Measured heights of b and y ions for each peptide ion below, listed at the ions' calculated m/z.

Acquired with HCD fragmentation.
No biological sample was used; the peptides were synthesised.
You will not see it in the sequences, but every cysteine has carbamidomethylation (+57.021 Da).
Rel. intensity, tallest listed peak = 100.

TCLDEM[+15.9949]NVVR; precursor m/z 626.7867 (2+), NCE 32
mass=175.119;height=19 = y1
mass=262.086;height=100 = b2
mass=274.187;height=17 = y2
mass=373.256;height=5 = y3
mass=375.170;height=7 = b3
mass=439.705;height=2 = y7++
mass=487.299;height=11 = y4
mass=490.197;height=5 = b4
mass=496.247;height=3 = y8++
mass=576.263;height=12 = y9++
mass=619.239;height=2 = b5
mass=634.334;height=16 = y5
mass=763.377;height=28 = y6
mass=878.404;height=77 = y7
mass=991.488;height=92 = y8
mass=1151.518;height=2 = y9

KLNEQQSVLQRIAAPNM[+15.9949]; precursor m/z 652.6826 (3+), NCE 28
mass=166.053;height=37 = y1
mass=242.186;height=2 = b2
mass=280.096;height=11 = y2
mass=377.149;height=52 = y3
mass=414.714;height=2 = b7++
mass=448.186;height=17 = y4
mass=485.272;height=2 = b4
mass=662.870;height=10 = b11++
mass=719.412;height=8 = b12++
mass=754.931;height=48 = b13++
mass=790.449;height=100 = b14++
mass=828.421;height=3 = b7
mass=838.976;height=4 = b15++
mass=895.997;height=30 = b16++
mass=927.489;height=6 = b8
mass=1029.551;height=4 = y9

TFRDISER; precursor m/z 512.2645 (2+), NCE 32
mass=175.119;height=100 = y1
mass=249.123;height=15 = b2
mass=304.162;height=5 = y2
mass=360.687;height=1 = b6++
mass=388.206;height=13 = y6++
mass=391.194;height=19 = y3
mass=405.224;height=13 = b3
mass=461.741;height=10 = y7++
mass=504.278;height=80 = y4
mass=520.251;height=54 = b4
mass=619.305;height=48 = y5
mass=633.336;height=13 = b5
mass=720.367;height=15 = b6
mass=775.406;height=1 = y6
mass=849.410;height=47 = b7

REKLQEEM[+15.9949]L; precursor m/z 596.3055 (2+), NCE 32
mass=132.102;height=7 = y1
mass=279.137;height=67 = y2
mass=286.151;height=17 = b2
mass=328.198;height=4 = b5++
mass=392.719;height=15 = b6++
mass=408.180;height=7 = y3
mass=414.246;height=30 = b3
mass=457.241;height=60 = b7++
mass=527.330;height=39 = b4
mass=530.758;height=61 = b8++
mass=537.222;height=3 = y4
mass=655.389;height=72 = b5
mass=665.281;height=3 = y5
mass=784.431;height=72 = b6
mass=906.460;height=3 = y7
mass=913.474;height=100 = b7
mass=1060.509;height=5 = b8

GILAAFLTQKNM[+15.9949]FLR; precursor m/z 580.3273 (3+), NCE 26
mass=171.113;height=22 = b2
mass=175.119;height=2 = y1
mass=284.197;height=17 = b3
mass=355.234;height=3 = b4
mass=426.271;height=3 = b5
mass=527.279;height=12 = y8++
mass=583.821;height=11 = y9++
mass=657.355;height=33 = y10++
mass=692.874;height=58 = y11++
mass=728.392;height=100 = y12++
mass=784.935;height=93 = y13++
mass=1053.551;height=3 = y8

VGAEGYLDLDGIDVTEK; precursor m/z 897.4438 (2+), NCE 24
mass=157.097;height=15 = b2
mass=228.134;height=15 = b3
mass=357.177;height=22 = b4
mass=377.203;height=22 = y3
mass=577.262;height=21 = b6
mass=690.346;height=19 = b7
mass=761.404;height=27 = y7
mass=805.373;height=17 = b8
mass=819.399;height=19 = y15++
mass=876.431;height=36 = y8
mass=989.515;height=25 = y9
mass=1033.484;height=14 = b10
mass=1104.542;height=100 = y10
mass=1217.626;height=65 = y11
mass=1437.711;height=45 = y13